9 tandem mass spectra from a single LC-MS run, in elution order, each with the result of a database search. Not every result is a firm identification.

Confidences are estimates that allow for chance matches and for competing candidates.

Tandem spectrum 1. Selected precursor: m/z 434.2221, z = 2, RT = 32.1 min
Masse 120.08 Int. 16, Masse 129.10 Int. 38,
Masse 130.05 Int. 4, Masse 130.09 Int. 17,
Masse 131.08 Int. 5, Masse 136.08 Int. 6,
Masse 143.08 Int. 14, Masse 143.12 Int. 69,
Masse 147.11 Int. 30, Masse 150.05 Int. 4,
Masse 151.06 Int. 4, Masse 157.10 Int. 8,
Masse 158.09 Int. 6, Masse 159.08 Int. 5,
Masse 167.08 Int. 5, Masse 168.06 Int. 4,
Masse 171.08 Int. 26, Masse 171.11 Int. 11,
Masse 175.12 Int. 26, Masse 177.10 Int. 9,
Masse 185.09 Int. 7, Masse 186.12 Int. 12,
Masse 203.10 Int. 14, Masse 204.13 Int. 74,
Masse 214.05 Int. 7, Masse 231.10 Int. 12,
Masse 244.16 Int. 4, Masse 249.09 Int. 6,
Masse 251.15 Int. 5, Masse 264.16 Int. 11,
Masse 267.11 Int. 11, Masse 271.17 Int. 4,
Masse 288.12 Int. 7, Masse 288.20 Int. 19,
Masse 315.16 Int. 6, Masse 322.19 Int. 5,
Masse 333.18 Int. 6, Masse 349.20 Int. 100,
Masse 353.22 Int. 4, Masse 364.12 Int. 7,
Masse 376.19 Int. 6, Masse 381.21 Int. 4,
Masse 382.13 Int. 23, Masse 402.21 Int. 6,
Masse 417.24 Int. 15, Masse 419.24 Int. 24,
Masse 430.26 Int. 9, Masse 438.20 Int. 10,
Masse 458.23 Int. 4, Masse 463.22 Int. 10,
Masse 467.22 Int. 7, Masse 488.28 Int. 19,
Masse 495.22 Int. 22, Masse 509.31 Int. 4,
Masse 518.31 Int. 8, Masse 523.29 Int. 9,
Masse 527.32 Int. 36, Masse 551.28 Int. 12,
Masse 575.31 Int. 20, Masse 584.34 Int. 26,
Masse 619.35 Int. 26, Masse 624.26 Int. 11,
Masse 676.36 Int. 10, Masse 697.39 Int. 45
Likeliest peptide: TM(+15.99)TVPFR (good)
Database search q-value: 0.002
Assigned peaks: 175.12 is y1 | 619.35 is y5 | 419.24 is y3 | 120.08 is imm. F | 518.31 is y4 | 185.09 is b2-CH4SO | 158.09 is y1-NH3 | 249.09 is b2 | 402.21 is y3-NH3 | 322.19 is y2

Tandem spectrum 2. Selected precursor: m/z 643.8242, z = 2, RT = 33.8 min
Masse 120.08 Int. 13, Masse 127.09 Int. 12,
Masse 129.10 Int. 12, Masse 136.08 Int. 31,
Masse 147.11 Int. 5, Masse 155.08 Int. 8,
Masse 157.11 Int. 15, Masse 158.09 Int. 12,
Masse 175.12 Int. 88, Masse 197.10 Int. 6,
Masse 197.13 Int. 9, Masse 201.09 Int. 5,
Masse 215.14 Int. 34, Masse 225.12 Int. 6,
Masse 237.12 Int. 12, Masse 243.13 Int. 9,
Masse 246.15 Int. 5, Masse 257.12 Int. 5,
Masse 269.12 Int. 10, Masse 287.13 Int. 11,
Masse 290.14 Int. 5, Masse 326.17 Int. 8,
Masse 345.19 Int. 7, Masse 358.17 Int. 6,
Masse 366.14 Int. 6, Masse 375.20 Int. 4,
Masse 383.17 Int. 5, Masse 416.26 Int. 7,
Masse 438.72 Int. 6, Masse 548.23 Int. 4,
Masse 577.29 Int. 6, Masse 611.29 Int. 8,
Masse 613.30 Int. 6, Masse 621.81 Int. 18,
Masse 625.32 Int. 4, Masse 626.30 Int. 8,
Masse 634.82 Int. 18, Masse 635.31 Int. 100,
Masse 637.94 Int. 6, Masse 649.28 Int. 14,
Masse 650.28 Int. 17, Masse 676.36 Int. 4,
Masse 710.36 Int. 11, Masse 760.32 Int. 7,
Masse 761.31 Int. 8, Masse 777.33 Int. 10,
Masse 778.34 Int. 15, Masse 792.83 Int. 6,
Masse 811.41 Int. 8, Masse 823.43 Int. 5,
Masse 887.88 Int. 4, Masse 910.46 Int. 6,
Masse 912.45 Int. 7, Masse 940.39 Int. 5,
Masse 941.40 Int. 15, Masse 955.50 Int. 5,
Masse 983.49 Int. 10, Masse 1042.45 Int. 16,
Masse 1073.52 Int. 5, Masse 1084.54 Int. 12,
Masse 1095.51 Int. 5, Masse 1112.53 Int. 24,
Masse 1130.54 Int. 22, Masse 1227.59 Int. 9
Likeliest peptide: RGYSFVTTAER (firm)
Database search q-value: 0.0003
Assigned peaks: 635.31 is precursor-NH3++ | 175.12 is y1 | 136.08 is imm. Y | 1112.53 is b10 | 1130.54 is y10 | 634.82 is precursor-H2O++ | 157.11 is y1-H2O | 120.08 is imm. F | 158.09 is y1-NH3 | 1084.54 is a10 | 287.13 is y2-NH3 | 710.36 is b6 | 983.49 is b9 | 811.41 is b7 | 611.29 is b5 | 912.45 is b8 | 197.10 is b2-NH3 | 577.29 is y5 | 910.46 is y8 | 358.17 is y3-NH3 | 1073.52 is y9 | 823.43 is y7 | 201.09 is AE internal | 955.50 is a9 | 1095.51 is b10-NH3 | 375.20 is y3 | 676.36 is y6

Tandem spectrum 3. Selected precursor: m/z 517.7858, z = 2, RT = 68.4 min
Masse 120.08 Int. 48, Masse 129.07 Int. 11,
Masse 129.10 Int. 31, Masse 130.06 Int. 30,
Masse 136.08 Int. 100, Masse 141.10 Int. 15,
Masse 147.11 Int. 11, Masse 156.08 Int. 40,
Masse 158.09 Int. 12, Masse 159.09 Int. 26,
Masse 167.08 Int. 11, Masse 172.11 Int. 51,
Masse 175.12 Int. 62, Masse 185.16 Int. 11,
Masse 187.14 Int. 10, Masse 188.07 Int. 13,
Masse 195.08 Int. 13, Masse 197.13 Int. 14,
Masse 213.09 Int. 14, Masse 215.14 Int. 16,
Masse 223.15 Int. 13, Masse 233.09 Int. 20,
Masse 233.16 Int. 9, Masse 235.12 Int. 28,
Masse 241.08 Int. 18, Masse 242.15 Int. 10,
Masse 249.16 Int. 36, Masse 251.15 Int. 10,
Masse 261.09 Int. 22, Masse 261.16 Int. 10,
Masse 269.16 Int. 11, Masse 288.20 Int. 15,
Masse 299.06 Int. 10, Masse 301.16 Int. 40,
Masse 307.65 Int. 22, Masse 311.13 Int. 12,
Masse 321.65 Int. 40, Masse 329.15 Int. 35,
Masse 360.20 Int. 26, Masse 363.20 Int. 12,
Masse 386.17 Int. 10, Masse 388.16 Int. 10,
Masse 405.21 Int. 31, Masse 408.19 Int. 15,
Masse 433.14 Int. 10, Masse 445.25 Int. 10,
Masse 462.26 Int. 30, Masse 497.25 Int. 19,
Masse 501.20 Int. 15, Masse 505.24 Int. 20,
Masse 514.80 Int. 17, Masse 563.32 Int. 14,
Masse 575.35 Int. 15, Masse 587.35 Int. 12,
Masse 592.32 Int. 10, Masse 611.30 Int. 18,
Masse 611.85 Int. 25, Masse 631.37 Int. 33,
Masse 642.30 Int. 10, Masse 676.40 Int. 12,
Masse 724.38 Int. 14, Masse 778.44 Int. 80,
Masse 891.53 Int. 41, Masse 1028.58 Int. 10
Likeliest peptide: not identified

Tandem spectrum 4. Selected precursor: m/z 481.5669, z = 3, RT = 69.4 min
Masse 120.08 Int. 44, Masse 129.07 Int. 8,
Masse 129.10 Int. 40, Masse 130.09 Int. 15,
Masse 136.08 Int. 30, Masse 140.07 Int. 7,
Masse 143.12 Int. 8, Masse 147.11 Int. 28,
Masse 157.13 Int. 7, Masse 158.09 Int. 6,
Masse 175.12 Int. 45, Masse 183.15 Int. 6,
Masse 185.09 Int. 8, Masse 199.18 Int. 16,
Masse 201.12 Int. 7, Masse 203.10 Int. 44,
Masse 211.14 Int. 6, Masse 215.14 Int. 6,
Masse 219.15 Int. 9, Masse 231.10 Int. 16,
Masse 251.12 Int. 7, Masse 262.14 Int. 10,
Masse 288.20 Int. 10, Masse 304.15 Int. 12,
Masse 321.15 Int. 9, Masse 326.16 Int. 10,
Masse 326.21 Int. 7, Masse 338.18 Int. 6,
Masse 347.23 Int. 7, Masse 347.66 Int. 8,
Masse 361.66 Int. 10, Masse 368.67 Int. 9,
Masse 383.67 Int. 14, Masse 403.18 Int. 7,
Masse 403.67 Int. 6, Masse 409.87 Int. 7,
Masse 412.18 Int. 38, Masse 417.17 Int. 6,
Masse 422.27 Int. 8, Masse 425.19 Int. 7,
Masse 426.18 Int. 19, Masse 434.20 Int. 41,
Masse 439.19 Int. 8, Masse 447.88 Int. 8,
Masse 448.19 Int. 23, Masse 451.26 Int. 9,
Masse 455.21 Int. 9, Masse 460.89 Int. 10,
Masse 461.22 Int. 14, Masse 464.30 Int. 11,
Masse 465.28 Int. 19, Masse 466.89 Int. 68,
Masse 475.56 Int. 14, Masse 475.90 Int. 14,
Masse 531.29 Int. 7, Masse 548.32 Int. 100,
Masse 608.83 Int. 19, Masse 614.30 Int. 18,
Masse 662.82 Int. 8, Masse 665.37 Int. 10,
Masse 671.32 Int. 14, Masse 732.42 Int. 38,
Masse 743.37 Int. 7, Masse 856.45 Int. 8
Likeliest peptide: TNALQISEPLYR with a calcium ion in place of two protons (+37.947 Da) (unlocalised) (good)
Assigned peaks: 548.32 is y4 | 175.12 is y1 | 136.08 is imm. Y | 614.30 is y10++ | 475.90 is precursor-NH3+++ | 671.32 is y11++ | 475.56 is precursor-H2O+++ | 451.26 is y3 | 321.15 is y2-NH3 | 447.88 is y11+++ | 662.82 is y11-NH3++ | 531.29 is y4-NH3 | 409.87 is y10+++ | 338.18 is y2 | 158.09 is y1-NH3

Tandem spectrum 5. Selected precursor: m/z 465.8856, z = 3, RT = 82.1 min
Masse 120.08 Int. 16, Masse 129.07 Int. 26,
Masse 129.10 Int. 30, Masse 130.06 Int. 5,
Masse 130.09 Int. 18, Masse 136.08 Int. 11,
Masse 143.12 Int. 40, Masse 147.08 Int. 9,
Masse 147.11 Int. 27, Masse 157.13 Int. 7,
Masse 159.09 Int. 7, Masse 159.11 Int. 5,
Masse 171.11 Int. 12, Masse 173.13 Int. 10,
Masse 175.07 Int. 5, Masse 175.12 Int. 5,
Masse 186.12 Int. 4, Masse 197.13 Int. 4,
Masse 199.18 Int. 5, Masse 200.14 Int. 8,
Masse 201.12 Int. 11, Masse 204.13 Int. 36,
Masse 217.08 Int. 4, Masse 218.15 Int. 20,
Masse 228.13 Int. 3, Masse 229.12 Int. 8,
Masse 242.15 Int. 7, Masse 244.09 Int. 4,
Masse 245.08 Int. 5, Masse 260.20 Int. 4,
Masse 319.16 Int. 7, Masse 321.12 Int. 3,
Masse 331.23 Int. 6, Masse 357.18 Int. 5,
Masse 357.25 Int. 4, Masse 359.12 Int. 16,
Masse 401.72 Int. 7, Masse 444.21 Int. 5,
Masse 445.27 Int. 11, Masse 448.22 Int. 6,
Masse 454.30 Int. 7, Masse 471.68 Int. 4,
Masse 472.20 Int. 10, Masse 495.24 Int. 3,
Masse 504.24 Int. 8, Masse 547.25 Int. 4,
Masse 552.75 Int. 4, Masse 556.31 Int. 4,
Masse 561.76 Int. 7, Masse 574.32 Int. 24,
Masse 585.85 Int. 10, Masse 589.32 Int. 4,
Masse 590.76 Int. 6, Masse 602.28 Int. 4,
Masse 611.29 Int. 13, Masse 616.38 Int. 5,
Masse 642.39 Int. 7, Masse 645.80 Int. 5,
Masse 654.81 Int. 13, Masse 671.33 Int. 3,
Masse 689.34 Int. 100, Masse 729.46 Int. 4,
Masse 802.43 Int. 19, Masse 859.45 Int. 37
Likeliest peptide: SSVDLEWSPPLK + a calcium ion in place of two protons (+37.947 Da) (site open) (good)
Assigned peaks: 129.10 is y1-H2O | 147.11 is y1 | 130.09 is y1-NH3 | 654.81 is y11++ | 611.29 is y10++ | 147.08 is a2 | 504.24 is y8++ | 561.76 is y9++ | 159.09 is imm. W | 454.30 is y4 | 645.80 is y11-H2O++ | 175.07 is b2 | 357.25 is y3 | 602.28 is y10-H2O++ | 552.75 is y9-H2O++ | 260.20 is y2 | 495.24 is y8-H2O++

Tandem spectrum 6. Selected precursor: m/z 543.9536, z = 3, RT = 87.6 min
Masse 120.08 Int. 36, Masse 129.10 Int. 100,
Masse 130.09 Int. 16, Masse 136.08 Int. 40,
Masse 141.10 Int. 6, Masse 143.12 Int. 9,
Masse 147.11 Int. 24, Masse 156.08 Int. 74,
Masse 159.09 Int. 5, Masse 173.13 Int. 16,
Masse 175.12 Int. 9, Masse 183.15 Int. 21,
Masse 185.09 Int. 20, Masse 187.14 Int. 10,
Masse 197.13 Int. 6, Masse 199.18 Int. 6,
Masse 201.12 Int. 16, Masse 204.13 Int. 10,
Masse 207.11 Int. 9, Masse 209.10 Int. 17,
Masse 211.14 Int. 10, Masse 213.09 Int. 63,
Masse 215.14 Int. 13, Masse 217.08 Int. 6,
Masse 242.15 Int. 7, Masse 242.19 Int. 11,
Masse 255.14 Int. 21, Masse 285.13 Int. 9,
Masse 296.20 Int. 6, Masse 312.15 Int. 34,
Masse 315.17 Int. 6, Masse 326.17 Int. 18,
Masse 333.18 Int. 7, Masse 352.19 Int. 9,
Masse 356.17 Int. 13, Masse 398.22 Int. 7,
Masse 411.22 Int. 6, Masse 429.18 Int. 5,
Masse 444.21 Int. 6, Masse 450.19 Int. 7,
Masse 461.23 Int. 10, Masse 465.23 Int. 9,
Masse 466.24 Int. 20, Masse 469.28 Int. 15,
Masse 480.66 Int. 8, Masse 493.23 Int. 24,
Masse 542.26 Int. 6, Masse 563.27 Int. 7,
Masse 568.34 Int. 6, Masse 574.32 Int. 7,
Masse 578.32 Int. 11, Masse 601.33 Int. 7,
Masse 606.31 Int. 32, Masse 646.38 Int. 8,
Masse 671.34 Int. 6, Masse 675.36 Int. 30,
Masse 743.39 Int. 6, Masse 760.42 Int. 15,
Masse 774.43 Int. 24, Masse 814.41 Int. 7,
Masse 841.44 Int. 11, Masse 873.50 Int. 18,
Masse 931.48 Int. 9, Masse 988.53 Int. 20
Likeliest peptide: AHFHLPLDMVTLVH (firm)
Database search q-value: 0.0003
Assigned peaks: 156.08 is y1 | 120.08 is imm. F | 606.31 is b5 | 493.23 is b4 | 255.14 is y2 | 466.24 is b8++ | 326.17 is PLD internal | 209.10 is b2 | 469.28 is y4 | 356.17 is b3 | 578.32 is a5 | 931.48 is b8 | 352.19 is b6++ | 465.23 is a4 | 398.22 is FHL internal | 814.41 is y7 | 568.34 is y5

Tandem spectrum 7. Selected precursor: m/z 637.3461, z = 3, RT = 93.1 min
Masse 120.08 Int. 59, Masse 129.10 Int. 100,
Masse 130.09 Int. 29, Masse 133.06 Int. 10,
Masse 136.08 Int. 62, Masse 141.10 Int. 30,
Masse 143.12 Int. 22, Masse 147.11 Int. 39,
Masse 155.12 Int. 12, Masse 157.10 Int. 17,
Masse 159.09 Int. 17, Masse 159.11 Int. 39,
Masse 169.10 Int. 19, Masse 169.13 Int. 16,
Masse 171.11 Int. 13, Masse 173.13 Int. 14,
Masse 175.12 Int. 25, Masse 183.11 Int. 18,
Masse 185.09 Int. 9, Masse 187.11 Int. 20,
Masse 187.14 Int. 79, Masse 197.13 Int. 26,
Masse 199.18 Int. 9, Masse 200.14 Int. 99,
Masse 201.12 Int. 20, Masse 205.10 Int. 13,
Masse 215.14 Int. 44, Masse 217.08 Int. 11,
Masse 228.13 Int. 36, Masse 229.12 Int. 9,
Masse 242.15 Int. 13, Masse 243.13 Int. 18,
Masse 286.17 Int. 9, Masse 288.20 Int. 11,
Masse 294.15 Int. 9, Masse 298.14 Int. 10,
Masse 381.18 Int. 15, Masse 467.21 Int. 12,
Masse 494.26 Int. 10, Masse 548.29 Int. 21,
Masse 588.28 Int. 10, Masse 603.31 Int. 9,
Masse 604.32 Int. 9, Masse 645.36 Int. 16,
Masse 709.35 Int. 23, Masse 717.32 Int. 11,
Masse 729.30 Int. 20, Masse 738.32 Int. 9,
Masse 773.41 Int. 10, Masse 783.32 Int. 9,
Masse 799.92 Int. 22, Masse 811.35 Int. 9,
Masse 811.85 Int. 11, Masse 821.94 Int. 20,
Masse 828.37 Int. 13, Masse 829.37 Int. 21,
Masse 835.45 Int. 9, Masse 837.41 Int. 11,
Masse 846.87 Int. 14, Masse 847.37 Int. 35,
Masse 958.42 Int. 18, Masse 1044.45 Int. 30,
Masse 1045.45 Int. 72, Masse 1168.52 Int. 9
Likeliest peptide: VPAPAEVPVTPPTLVSGLK with a calcium ion in place of two protons (+37.947 Da) (unlocalised) (speculative)
Assigned peaks: 129.10 is y1-H2O | 147.11 is y1 | 159.11 is y3++ | 130.09 is y1-NH3 | 197.13 is b2 | 548.29 is y16+++ | 821.94 is y16++ | 169.13 is a2 | 773.41 is y15++ | 604.32 is y18+++

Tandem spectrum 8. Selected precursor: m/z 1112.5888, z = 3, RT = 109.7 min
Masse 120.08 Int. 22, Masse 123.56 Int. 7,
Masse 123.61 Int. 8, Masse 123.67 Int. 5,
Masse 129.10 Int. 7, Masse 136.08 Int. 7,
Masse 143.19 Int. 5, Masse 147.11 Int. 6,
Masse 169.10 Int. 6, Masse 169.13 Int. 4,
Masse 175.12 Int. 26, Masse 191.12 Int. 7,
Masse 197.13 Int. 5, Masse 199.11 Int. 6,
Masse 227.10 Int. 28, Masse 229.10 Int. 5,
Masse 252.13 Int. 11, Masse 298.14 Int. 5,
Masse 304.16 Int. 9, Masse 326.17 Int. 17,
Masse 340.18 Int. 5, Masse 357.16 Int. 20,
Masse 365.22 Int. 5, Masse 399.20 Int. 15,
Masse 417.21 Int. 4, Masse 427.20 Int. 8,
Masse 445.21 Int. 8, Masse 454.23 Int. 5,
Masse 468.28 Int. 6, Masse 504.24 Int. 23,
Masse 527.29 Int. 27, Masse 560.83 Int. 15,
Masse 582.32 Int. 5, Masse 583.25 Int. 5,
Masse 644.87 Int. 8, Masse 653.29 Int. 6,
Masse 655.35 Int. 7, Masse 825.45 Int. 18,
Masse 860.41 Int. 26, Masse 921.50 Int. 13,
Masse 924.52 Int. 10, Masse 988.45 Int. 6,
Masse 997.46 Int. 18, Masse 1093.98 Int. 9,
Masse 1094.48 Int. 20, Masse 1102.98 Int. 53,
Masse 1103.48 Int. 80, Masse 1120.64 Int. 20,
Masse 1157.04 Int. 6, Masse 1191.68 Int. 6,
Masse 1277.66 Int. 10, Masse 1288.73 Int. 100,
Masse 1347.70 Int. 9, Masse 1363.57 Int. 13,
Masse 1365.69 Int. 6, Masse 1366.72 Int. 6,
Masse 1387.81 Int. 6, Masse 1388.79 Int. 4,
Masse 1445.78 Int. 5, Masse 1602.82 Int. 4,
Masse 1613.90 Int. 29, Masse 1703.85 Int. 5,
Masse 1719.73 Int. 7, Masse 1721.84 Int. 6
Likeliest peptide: EPAFPELKPNLEPMQPEVPAPVVGLQPPASR selected as M+1 (good)
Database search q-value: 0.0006
Assigned peaks: 1288.73 is y13 | 1613.90 is y16 | 227.10 is b2 | 527.29 is y5 | 175.12 is y1 | 120.08 is imm. F | 1120.64 is y11 | 357.16 is PMQ internal | 825.45 is y8 | 326.17 is PEV internal | 560.83 is y11++ | 924.52 is y9 | 1347.70 is b12-H2O | 445.21 is b4 | 427.20 is b4-H2O | 644.87 is y13++ | 655.35 is y6 | 169.10 is PA internal | 199.11 is a2 | 1365.69 is b12 | 1191.68 is y12 | 653.29 is b6-H2O | 468.28 is PELK internal | 298.14 is b3 | 340.18 is PEL internal | 197.13 is VP internal | 229.10 is PM internal | 1703.85 is b15-H2O | 365.22 is VPAP internal | 583.25 is PMQPE internal | 454.23 is PNLE internal | 1445.78 is y27++ | 169.13 is VP-CO internal | 417.21 is a4

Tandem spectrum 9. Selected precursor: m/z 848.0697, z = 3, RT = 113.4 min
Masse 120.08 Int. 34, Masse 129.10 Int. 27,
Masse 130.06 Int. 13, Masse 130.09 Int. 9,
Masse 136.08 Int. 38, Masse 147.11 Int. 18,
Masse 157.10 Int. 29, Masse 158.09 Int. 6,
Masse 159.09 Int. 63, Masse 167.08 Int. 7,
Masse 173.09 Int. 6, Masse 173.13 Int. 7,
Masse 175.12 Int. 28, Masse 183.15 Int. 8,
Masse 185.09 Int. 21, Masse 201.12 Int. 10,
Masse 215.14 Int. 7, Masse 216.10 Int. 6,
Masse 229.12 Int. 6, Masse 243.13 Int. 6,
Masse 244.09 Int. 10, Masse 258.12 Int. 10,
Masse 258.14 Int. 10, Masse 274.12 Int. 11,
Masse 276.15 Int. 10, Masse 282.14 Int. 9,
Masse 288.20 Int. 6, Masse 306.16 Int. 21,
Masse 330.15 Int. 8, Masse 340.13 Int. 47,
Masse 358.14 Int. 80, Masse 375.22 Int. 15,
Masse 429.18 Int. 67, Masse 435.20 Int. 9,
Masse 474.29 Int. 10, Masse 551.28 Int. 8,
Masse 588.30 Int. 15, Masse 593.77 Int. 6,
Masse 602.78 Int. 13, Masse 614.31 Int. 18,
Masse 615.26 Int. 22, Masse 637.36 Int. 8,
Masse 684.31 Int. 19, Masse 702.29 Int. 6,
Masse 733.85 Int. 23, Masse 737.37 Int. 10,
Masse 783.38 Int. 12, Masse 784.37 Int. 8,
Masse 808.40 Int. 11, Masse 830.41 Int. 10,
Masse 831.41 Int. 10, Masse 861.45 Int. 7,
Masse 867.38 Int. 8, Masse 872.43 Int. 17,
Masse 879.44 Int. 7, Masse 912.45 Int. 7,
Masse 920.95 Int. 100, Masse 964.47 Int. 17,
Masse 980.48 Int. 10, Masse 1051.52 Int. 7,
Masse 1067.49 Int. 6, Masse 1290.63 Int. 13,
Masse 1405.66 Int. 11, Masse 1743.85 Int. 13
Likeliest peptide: C(+39.99)TLAWSPPLQDGGSDISHYVVEK (fair)
Assigned peaks: 920.95 is y17++ | 358.14 is b3 | 429.18 is b4 | 159.09 is imm. W | 340.13 is b3-H2O | 136.08 is imm. Y | 157.10 is SP-CO internal | 129.10 is y1-H2O | 615.26 is b5 | 185.09 is SP internal | 147.11 is y1 | 964.47 is y18++ | 872.43 is y16++ | 375.22 is y3 | 1743.85 is y16 | 1290.63 is y12 | 1405.66 is y13 | 274.12 is WS internal | 201.12 is IS internal | 474.29 is y4 | 276.15 is y2 | 244.09 is QD internal | 258.14 is y2-H2O | 258.12 is AW internal | 130.09 is y1-NH3 | 282.14 is SPP internal | 551.28 is PPLQD internal | 330.15 is a3 | 637.36 is y5 | 861.45 is y7 | 167.08 is SP-H2O internal | 215.14 is TL internal | 173.13 is IS-CO internal | 216.10 is QD-CO internal | 702.29 is b6 | 229.12 is DI internal

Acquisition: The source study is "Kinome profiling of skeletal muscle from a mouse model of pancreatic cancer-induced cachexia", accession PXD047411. Taxonomy: Mus musculus. Experimental condition: strain: C57BL/6J; material: quadriceps muscle; extract: multiplexed kinase inhibitor bead enrichment. Proteolysis was carried out with trypsin. Tandem mass spectra were obtained on Q Exactive HF by means of HCD fragmentation.